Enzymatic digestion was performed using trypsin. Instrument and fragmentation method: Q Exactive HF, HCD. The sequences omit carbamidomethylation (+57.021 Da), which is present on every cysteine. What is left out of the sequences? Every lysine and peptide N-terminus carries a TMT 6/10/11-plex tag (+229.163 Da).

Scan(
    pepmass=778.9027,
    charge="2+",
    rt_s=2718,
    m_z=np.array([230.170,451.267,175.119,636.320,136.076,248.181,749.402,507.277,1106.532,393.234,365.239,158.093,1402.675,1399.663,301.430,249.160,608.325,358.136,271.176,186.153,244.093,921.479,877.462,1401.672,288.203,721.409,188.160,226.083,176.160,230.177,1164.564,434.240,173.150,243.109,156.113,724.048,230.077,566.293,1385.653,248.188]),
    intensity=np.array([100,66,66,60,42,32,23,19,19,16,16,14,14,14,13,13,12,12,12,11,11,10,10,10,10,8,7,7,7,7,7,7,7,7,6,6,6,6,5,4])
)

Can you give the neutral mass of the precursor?
Take the m/z, subtract 1.00728, multiply what remains by 2, and you get 1555.791 Da.

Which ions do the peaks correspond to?
| m/z | ion |
|---|---|
| 136.076 | imm Y |
| 158.093 | y1-NH3 |
| 175.119 | y1 |
| 226.083 | internal NE-H2O |
| 230.077 | internal ND |
| 230.170 | intact tag |
| 243.109 | internal QN |
| 244.093 | internal NE |
| 271.176 | y2-NH3 |
| 288.203 | y2 |
| 358.136 | internal QND |
| 365.239 | a1 |
| 393.234 | b1 |
| 434.240 | y3-NH3 |
| 451.267 | y3 |
| 507.277 | b2 |
| 566.293 | y4 |
| 608.325 | a3 |
| 636.320 | b3 |
| 721.409 | a4 |
| 749.402 | b4 |
| 877.462 | b5 |
| 921.479 | y7 |
| 1106.532 | b7 |
| 1164.564 | y9 |

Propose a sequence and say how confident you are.
YNEIQNDYLR
Reliability: confident, 99%

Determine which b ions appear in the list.
b1, b2, b3, b4, b5 and b7.